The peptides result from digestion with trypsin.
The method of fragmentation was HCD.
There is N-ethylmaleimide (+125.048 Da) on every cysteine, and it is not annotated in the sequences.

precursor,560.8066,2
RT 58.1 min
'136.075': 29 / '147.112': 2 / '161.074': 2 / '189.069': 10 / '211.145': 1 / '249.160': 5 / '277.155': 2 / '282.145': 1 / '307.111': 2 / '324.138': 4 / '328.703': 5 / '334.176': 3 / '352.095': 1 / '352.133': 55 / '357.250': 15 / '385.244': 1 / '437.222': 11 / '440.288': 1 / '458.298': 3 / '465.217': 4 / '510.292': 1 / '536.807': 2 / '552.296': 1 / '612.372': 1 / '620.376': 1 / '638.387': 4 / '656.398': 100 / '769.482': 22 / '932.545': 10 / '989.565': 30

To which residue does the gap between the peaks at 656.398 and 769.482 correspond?
Difference 113.084, in line with leucine or isoleucine (L/I) (residue mass 113.084).

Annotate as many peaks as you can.
* 147.11 = y1 +K
* 357.25 = y3 +PL
* 458.30 = y4 +T
* 656.40 = y6 +PT
* 328.70 = y6^2+
* 769.48 = y7 +L
* 385.24 = y7^2+
* 932.55 = y8 +Y
* 989.57 = y9 +G
* 189.07 = b2 +MG
* 352.13 = b3 +Y
* 465.22 = b4 +L
* 440.29 = y4-H2O
* 638.39 = y6-H2O
* 161.07 = a2
* 324.14 = a3
* 437.22 = a4
* 552.30 = precursor-NH3^2+
* 211.15 = int(LP)
* 249.16 = int(YL-CO)
* 277.16 = int(YL)
* 334.18 = int(GYL)
* 510.29 = int(PTTPL)
* 136.08 = Imm-Y

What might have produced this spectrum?
MGYLPTTPLK
P(correct): 99%